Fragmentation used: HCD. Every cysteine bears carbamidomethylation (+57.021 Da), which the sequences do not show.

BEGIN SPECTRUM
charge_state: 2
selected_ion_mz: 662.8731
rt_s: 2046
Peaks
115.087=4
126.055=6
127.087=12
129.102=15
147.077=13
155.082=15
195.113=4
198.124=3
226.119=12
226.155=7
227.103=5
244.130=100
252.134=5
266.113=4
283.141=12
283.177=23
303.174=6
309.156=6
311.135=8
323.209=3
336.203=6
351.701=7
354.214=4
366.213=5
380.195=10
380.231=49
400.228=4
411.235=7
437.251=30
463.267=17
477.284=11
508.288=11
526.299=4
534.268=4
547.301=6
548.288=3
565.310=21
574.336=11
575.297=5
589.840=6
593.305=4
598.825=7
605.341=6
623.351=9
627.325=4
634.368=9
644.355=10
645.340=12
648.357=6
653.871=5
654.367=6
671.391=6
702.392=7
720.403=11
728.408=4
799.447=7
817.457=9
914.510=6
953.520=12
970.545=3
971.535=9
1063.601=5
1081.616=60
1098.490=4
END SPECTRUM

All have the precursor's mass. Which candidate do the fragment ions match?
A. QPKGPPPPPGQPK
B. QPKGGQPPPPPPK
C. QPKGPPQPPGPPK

QPKGPPPPPGQPK, labeled A. Tally of matched b and y ions: 17 for A, 5 for B and 10 for C.

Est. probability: 98%
Peak annotations: y5+ = 526.299; y6+ = 623.351; y7+ = 720.403; y8+ = 817.457; y9+ = 914.510; y10+ = 971.535; b2+ = 226.119; b3+ = 354.214; b4+ = 411.235; b5+ = 508.288; b6+ = 605.341; b6++ = 303.174; b7+ = 702.392; b7++ = 351.701; b8+ = 799.447; b8++ = 400.228; b10+ = 953.520; y1-H2O+ = 129.102; y2-H2O+ = 226.155; b3-H2O+ = 336.203; a2+ = 198.124; precursor-H2O++ = 653.871; int GPP = 252.134; int PGQ = 283.141; int PKG = 283.177; int PPGQ = 380.195; int PKGP = 380.231; int PKGPP = 477.284; int PKGPPP = 574.336; precursor-H2O++ iso1 = 654.367